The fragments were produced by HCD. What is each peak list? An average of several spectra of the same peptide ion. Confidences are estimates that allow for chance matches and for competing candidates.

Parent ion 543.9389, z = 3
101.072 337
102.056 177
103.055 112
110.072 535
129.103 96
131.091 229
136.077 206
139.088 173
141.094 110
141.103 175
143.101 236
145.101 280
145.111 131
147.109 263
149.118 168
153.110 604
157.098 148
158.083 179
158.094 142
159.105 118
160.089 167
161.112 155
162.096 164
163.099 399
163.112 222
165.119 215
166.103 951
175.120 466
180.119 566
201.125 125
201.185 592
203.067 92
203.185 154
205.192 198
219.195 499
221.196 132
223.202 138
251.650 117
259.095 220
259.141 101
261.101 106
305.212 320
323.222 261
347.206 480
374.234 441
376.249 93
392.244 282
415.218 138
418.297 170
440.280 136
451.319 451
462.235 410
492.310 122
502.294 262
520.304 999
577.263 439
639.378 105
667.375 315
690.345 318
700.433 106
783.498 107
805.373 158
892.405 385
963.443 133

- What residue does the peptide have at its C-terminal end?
  Arginine (R)

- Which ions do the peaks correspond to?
  101.072 is imm Q, 158.094 is y1-NH3, 175.120 is y1, 259.141 is y2-NH3, 305.212 is tag ion, 347.206 is y3, 392.244 is b1, 462.235 is y4, 492.310 is a2, 502.294 is b2-H2O, 520.304 is b2, 577.263 is y5, 639.378 is a3, 667.375 is b3, 690.345 is y6, 805.373 is y7, 892.405 is y8, 963.443 is y9

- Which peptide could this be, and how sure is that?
  (itraq8)-SQFASDLDDATR
Assignment confidence: confident